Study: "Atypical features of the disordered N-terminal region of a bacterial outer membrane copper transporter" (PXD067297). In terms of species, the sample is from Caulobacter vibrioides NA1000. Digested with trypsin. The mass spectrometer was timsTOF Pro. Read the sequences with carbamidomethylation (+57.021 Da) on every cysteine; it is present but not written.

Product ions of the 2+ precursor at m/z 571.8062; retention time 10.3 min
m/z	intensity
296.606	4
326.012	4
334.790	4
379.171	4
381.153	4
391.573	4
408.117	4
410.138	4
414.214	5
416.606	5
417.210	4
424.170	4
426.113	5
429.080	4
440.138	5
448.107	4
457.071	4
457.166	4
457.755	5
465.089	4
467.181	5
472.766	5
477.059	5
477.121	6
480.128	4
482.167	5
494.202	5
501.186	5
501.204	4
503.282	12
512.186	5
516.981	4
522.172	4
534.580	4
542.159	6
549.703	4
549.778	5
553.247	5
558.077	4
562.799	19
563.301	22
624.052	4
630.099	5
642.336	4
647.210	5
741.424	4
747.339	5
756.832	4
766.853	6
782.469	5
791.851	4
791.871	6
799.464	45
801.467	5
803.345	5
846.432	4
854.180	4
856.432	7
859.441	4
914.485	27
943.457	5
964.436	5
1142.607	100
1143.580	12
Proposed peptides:
#1 EVDPAKPSATK | highly likely
Mods: none
Elemental formula: C49H83N13O18
Theoretical neutral mass: 1141.5979 Da
Mass error: -0.0 ppm
Bond coverage: 3 of 10
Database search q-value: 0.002
Taxon: Caulobacter vibrioides
Residues whose order the peaks leave open: E1-V2, P4-K6, P7-K11
Identified fragments: 1142.61 [precursor]; 799.46 [y8]; 914.49 [y9]; 563.30 [precursor-NH3 2+]; 562.80 [precursor-H2O 2+]; 503.28 [y5]; 457.76 [y9 2+]